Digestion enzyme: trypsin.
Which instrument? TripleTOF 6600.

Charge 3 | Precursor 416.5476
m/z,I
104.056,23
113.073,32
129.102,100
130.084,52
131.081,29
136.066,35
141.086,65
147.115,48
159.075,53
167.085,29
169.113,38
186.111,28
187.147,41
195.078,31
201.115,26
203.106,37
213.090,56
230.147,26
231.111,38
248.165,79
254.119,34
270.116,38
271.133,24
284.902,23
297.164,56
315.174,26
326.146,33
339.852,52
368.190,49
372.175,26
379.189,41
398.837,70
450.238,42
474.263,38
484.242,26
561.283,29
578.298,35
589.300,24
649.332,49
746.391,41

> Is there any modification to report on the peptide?
Nope.

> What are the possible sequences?
GTETLPAQAMTK
Certainty: 99%

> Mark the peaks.
129.10 y1-H2O; 130.08 y1-NH3; 131.08 a2; 147.12 y1; 159.08 b2; 230.15 y2-H2O; 248.17 y2; 450.24 y4; 484.24 b5-H2O; 578.30 y5; 649.33 y6; 746.39 y7

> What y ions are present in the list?
y1, y2, y4, y5, y6 and y7.

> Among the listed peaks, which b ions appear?
b2.

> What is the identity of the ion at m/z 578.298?
m/z 578.298 is due to y5, that is, the last 5 residues (QAMTK), charge 1+.

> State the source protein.
5-methyltetrahydropteroyltriglutamate--homocysteine methyltransferase (metE, Q8NRB3), residues 108 to 119.